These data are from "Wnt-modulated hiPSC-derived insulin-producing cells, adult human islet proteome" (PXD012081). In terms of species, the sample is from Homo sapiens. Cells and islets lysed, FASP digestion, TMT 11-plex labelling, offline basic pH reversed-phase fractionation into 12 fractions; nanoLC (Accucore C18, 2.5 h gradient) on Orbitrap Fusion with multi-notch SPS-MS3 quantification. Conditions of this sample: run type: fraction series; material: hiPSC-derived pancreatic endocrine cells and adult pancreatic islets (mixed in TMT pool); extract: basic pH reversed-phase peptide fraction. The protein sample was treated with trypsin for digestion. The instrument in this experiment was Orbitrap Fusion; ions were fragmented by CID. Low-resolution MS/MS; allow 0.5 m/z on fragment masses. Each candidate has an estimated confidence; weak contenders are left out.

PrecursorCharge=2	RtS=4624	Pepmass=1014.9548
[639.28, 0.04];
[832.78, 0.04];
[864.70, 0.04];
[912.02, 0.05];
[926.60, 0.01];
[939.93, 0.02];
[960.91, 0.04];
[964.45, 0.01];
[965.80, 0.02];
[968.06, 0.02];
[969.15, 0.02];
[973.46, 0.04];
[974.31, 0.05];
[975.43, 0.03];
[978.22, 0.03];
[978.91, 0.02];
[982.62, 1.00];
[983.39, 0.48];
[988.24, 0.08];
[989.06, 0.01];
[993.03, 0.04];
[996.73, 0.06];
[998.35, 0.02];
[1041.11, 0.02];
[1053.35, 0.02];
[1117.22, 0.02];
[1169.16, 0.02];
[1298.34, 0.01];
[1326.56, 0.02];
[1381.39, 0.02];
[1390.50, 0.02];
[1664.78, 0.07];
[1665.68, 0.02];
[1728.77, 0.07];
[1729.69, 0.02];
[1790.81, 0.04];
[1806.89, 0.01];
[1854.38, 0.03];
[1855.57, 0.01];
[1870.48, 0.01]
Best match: (+229.16)-APWM(+15.99)EQEGSEYWDR, highly likely
PTMs: a TMT 6/10/11-plex tag on the N-terminus and oxidation on M4 | Chemical formula: C87[13C]4H126N21[15N]O29S | Calculated monoisotopic mass: 2027.8886 Da | Precursor mass error: +3.2 ppm | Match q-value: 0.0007 | From protein: HLA class I histocompatibility antigen, alpha chain E (HLA-E, P13747) | Position in protein: 70-83 | Observed mass: 2027.895 Da
Fragment ions: 639.28 is y4, 864.70 is y13 2+, 912.02 is y7, 988.24 is b6, 989.06 is b6 iso1, 1117.22 is b7, 1169.16 is y9, 1854.38 is b13, 1855.57 is b13 iso1